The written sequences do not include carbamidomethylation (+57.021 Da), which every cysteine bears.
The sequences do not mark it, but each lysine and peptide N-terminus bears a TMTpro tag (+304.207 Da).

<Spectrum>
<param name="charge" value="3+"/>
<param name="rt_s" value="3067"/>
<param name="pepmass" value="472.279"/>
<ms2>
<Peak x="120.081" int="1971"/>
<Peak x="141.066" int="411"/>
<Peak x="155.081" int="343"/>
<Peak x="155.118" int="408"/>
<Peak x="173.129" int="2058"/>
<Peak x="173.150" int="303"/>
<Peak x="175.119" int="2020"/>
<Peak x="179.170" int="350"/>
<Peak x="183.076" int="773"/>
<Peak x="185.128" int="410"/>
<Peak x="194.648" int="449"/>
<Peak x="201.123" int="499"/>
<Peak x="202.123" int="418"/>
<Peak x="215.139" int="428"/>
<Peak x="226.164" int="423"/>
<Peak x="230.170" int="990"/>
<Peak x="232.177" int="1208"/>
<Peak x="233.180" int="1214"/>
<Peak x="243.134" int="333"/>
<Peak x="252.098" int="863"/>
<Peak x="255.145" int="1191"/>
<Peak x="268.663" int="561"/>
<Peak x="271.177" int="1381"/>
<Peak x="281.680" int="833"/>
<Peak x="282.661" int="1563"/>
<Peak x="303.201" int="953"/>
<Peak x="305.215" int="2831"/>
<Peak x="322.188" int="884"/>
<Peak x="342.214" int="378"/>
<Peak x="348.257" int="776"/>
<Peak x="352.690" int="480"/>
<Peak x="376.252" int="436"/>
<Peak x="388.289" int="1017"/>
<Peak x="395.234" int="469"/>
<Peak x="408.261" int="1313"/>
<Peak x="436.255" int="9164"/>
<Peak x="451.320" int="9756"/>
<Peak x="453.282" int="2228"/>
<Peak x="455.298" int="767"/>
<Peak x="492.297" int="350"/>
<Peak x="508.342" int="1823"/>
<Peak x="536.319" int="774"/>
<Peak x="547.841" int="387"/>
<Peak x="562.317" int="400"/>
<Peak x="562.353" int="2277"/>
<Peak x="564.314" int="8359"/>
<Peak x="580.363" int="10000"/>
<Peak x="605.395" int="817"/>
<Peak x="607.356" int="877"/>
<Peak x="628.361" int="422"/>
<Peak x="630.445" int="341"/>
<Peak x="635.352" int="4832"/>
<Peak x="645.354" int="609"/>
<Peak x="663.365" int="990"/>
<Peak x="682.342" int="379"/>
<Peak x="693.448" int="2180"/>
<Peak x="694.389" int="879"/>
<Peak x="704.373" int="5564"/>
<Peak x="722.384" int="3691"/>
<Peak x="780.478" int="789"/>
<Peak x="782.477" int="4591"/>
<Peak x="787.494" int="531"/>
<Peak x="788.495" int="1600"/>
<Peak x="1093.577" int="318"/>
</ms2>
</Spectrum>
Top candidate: MQASIEK
Probability correct: 99%
Modifications: only the fixed ones; Share of listed intensity explained: 64%; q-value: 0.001; Observed mass: 1413.815 Da; Order not fixed by the main ion series: none
Ion assignments: internal SI-CO at 173.129 | internal SI at 201.123 | internal IE-CO at 215.139 | y1++ at 226.164 | internal IE at 243.134 | y2-H2O++ at 281.680 | intact tag at 305.215 | a1 at 408.261 | b1 at 436.255 | y1 at 451.320 | a2 at 536.319 | y2-H2O at 562.353 | b2 at 564.314 | y2 at 580.363 | a3 at 607.356 | b3 at 635.352 | y3 at 693.448 | a4 at 694.389 | b4-H2O at 704.373 | b4 at 722.384 | y4 at 780.478

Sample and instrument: The sample was sourced from Mus musculus. Recorded for this sample: strain: 3T3-L1; material: preadipocytes; method: TMTpro labelling, no fractionation. Proteins were digested with trypsin. Peptide fragmentation: HCD.